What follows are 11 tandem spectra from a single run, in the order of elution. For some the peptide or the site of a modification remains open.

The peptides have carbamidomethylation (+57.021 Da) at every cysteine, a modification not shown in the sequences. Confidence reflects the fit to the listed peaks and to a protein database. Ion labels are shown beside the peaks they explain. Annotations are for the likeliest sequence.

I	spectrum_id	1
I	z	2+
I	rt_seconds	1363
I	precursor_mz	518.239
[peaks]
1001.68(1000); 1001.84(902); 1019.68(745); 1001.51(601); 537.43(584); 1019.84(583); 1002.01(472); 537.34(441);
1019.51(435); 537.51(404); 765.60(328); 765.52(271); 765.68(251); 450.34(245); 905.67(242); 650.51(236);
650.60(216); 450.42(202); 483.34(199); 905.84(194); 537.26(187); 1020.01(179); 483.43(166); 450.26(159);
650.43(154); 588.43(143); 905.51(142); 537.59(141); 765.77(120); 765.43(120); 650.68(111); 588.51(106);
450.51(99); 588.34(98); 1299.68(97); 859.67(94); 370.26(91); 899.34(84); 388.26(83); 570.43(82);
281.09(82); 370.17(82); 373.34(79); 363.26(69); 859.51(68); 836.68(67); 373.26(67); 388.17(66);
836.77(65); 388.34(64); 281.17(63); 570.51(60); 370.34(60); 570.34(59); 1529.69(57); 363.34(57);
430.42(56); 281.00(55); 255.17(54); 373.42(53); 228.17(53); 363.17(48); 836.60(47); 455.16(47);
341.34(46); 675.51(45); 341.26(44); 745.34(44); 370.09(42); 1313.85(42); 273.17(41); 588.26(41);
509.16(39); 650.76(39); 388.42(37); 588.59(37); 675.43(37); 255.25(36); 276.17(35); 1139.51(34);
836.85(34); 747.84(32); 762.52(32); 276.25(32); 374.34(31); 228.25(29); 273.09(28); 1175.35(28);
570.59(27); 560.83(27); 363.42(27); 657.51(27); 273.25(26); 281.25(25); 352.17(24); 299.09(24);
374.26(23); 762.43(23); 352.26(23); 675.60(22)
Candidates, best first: unidentified

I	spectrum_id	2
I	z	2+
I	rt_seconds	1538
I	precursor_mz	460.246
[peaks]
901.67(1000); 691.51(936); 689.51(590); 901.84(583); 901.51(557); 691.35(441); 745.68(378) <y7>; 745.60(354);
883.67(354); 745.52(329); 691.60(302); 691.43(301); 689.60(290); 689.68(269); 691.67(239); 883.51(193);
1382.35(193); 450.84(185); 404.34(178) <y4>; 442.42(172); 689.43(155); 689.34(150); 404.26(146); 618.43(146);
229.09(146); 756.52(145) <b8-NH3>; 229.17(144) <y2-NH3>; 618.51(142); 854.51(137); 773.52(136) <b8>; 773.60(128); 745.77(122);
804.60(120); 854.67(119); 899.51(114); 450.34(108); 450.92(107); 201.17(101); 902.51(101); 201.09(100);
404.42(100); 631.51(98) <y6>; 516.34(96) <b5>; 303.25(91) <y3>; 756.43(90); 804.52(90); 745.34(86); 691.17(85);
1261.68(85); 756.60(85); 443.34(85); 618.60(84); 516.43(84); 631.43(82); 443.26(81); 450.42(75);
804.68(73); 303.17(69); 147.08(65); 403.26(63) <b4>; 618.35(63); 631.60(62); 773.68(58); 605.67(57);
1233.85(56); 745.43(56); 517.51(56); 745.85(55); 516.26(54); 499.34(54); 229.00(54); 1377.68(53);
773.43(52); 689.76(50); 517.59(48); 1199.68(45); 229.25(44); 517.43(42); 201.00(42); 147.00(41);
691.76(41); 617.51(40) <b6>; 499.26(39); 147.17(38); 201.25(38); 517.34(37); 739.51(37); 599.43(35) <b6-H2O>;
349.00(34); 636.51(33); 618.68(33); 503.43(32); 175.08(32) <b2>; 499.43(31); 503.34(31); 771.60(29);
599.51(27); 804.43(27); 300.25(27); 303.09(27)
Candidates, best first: {"SSNNITGVK": "80%"}

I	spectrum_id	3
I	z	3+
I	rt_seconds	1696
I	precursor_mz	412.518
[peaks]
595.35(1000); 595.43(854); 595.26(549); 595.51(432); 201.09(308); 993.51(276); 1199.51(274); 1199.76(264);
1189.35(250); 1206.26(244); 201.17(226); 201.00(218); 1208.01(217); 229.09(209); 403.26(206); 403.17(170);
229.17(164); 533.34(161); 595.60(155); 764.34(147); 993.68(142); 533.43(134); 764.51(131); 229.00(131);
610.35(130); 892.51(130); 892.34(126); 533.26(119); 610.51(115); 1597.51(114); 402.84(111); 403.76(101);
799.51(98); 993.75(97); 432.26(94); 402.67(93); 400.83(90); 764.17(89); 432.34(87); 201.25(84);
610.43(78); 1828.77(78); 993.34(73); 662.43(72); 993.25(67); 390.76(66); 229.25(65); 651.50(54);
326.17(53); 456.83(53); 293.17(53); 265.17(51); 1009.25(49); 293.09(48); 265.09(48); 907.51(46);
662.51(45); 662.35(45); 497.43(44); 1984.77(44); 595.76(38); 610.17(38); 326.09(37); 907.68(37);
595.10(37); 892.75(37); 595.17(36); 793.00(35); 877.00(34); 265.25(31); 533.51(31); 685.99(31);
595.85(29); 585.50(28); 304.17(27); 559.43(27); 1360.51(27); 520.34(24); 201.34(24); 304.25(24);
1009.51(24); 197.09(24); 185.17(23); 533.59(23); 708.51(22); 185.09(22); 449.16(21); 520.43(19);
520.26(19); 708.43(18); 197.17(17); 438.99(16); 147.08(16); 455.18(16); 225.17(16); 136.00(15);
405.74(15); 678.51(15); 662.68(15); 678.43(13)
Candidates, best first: unidentified

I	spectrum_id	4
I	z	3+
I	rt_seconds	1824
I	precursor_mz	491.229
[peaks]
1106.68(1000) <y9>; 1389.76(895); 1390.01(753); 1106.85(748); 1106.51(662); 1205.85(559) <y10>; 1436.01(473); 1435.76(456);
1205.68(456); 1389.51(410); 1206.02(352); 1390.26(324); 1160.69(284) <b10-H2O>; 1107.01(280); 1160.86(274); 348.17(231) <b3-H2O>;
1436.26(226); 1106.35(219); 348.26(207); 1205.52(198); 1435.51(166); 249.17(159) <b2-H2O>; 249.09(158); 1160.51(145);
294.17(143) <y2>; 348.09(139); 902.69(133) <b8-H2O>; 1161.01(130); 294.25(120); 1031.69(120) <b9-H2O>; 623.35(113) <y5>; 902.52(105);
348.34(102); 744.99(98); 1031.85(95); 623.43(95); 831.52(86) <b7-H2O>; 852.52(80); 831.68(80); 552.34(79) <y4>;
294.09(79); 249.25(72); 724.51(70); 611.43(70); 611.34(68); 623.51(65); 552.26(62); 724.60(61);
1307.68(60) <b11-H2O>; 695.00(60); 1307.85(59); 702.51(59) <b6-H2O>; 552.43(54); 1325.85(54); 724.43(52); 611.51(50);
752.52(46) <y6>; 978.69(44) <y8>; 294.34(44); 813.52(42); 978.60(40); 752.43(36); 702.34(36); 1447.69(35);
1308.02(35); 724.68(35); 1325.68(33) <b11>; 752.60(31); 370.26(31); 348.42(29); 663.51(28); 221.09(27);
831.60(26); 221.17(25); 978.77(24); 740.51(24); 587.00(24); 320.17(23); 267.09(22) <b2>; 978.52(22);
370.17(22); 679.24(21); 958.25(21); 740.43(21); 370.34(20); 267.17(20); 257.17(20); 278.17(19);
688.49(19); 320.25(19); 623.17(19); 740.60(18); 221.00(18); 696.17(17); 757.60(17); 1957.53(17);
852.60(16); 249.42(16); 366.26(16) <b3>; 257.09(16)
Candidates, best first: {"EHVKPEEAEEM(+15.99)K": "90%"}
Chemical formula: C61H98N16O24S
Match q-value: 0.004
Protein: Large ribosomal subunit protein bL12 (rplL, Q6MRX7)
Residues the ladder does not order: E1-H2, P5-E6

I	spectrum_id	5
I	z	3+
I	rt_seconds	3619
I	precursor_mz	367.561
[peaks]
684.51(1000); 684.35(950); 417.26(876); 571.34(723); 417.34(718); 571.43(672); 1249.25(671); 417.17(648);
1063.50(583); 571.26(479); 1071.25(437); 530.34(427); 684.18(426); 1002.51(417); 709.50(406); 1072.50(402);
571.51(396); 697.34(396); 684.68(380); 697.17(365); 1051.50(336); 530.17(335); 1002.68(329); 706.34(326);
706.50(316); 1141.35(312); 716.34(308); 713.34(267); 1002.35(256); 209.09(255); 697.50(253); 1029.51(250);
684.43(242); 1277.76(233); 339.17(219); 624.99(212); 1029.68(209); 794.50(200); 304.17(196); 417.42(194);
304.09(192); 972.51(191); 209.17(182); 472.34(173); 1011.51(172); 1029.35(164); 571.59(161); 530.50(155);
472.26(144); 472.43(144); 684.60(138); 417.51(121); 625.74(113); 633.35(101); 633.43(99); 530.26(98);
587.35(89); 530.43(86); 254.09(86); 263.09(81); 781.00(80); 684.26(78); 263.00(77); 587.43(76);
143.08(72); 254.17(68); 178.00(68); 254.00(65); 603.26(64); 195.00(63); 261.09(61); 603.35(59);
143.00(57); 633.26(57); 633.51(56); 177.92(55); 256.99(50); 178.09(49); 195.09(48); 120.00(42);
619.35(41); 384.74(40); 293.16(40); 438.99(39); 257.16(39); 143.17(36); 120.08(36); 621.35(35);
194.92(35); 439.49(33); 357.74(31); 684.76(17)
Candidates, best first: none found

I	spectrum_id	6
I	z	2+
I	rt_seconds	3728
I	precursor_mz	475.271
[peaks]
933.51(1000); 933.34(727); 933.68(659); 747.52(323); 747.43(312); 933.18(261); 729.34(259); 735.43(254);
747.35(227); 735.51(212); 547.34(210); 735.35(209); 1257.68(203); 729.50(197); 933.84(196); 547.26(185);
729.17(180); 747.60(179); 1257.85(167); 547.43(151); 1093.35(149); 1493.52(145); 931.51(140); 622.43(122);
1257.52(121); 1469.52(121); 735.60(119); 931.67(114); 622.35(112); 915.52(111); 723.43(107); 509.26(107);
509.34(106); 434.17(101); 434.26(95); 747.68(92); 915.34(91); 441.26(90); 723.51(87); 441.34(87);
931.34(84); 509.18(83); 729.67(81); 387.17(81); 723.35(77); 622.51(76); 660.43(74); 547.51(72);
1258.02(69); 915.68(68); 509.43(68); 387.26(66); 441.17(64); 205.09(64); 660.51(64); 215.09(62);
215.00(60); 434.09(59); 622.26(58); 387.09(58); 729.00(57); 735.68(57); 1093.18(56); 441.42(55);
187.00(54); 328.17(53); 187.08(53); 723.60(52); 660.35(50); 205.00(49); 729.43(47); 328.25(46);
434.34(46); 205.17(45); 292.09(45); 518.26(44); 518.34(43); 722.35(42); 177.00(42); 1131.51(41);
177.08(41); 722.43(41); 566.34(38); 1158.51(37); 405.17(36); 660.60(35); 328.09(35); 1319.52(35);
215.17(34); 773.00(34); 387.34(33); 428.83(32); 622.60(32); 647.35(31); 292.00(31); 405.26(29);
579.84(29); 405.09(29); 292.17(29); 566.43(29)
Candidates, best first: none found

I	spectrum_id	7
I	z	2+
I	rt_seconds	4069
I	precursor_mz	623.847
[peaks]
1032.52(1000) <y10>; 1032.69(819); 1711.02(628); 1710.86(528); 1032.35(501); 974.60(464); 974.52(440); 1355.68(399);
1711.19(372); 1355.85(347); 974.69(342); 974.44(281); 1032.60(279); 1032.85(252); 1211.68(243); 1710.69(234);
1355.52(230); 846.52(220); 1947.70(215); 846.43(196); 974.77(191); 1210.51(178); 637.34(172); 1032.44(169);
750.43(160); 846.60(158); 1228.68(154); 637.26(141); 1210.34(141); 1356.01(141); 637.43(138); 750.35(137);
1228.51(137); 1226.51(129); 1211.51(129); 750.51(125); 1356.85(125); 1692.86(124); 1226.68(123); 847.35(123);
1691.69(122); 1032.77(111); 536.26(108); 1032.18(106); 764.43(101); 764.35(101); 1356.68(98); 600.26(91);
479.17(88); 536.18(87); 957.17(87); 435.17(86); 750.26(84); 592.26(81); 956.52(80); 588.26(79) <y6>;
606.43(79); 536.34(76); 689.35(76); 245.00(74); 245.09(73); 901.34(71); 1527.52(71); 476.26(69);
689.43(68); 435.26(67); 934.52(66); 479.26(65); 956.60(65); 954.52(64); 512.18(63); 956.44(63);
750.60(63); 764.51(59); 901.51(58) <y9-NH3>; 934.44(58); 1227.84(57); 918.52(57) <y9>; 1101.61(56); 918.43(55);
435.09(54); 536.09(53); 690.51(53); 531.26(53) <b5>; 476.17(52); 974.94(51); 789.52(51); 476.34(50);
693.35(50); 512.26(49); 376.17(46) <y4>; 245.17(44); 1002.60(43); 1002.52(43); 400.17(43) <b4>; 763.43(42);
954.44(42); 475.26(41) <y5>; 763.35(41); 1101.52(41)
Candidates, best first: {"ITNAMQLVASAK": "40%"}

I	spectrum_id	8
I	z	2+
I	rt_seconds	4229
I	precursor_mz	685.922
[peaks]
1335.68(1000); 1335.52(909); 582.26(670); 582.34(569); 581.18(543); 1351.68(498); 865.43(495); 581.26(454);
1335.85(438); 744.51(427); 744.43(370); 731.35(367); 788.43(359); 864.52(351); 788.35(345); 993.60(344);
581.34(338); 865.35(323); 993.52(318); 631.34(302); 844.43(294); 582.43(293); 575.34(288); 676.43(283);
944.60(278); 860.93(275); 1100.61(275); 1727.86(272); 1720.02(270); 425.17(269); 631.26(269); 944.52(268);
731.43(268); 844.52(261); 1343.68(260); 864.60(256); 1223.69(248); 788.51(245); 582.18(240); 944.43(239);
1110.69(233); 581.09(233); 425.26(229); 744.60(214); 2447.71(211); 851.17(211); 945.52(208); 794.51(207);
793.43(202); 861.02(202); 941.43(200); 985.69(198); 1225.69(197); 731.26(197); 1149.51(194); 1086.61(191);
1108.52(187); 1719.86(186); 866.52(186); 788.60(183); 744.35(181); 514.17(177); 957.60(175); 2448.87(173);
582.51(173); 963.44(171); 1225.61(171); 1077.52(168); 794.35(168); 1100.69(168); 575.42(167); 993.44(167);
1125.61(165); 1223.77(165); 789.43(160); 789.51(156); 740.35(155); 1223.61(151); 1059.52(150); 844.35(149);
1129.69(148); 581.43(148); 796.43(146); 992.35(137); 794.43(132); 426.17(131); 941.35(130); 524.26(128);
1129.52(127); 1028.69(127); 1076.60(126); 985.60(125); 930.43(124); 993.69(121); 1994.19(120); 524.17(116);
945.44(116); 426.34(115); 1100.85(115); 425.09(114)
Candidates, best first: unidentified

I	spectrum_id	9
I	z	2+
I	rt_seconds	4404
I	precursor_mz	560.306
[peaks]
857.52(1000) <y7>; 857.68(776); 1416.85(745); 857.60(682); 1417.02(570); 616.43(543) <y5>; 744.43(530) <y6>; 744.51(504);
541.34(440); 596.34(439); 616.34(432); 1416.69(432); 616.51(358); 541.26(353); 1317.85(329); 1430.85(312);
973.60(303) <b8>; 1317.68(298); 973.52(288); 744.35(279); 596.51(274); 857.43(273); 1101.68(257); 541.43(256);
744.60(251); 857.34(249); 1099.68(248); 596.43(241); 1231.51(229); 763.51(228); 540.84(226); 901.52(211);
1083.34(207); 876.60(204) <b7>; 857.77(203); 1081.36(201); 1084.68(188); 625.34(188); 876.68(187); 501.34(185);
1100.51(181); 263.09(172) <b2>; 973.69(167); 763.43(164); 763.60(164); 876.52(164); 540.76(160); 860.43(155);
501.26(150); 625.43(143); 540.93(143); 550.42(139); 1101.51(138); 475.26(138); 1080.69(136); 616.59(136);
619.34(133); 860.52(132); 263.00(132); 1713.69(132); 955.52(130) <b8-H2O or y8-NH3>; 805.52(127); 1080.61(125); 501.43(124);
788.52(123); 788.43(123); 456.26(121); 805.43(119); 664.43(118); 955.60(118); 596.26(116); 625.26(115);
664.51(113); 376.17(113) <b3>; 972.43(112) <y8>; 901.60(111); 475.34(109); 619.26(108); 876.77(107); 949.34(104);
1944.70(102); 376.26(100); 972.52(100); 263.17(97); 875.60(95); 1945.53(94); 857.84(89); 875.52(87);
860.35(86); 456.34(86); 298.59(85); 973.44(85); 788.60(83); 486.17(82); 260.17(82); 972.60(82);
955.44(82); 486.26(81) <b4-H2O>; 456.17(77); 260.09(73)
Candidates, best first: {"FDIKKDEPK": "70%"}

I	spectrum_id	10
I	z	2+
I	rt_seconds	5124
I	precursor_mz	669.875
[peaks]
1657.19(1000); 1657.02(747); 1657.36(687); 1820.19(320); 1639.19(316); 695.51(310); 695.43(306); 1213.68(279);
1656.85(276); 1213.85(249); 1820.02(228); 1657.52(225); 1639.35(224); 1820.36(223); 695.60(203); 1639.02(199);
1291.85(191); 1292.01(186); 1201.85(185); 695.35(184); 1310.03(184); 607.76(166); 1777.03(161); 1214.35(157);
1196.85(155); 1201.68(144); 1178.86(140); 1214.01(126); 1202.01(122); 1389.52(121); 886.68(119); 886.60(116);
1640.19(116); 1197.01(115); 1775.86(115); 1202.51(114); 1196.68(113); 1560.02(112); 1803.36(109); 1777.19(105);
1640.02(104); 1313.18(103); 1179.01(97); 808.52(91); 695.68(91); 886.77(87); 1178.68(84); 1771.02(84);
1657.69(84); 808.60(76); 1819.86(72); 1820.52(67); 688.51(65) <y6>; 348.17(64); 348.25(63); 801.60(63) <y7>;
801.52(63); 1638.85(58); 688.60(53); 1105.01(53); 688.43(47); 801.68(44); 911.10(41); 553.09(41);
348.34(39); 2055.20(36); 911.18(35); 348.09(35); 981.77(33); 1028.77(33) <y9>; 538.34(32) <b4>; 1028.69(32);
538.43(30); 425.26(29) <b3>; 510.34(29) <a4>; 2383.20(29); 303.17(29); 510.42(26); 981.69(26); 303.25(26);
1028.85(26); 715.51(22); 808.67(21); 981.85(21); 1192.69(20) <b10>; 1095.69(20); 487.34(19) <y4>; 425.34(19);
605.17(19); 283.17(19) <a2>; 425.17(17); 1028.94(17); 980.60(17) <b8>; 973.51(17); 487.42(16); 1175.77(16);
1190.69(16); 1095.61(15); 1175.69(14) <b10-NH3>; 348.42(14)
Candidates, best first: {"FYNLLNSQVLK": "60%"}

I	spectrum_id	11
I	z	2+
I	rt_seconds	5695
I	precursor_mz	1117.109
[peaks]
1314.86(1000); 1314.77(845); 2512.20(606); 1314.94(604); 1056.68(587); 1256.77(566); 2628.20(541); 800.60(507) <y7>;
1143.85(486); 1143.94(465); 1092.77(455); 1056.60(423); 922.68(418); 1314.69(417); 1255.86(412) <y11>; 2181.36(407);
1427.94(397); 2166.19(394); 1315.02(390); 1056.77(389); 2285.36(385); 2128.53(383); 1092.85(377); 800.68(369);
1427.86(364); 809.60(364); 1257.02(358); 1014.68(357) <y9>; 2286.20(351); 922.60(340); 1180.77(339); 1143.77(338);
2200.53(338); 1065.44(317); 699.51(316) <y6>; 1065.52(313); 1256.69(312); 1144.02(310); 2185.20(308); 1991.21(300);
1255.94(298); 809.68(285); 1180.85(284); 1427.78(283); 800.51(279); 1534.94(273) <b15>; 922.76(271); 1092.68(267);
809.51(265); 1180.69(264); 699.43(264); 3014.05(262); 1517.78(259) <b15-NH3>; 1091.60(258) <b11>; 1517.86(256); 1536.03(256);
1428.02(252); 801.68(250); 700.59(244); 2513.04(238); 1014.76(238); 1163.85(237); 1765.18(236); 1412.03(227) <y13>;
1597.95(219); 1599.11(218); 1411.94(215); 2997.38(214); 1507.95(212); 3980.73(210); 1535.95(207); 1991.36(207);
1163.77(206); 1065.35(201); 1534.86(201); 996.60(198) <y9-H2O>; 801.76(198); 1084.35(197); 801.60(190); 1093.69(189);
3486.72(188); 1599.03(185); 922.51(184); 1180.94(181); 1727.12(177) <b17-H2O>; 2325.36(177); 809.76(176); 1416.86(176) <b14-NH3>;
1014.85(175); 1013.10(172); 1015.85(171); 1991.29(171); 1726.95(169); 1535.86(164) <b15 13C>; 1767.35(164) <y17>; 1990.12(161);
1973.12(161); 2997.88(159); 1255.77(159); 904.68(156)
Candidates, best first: {"TSYDGIGQGVIQTITPIQITK": "80%"}

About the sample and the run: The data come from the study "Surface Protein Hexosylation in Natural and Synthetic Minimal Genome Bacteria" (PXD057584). The study covers Mycoplasmoides genitalium G37 and Mycoplasma mycoides subsp. capri str. GM12. The study tests whether the surface protein hexosylation system, which uses hexoses cleaved from exogenous oligosaccharides, is conserved in minimal-genome mycoplasmas, including the synthetic minimal bacterium JCVI-Syn3A. Membrane-enriched proteins were digested and analysed by LC-MS/MS to find hexosylated peptides and sites. Sample details: strain: JCVI-Syn3A; material: membrane-enriched cell fraction; genotype: synthetic minimal genome; medium: SP4 medium with 3 mg/mL maltose; time: stationary phase; extract: trypsin/Lys-C digest, C18 cleanup. Digestion: trypsin. Instrument | LTQ Orbitrap Velos Pro. Fragments were measured at unit resolution, so match them within 0.5 m/z.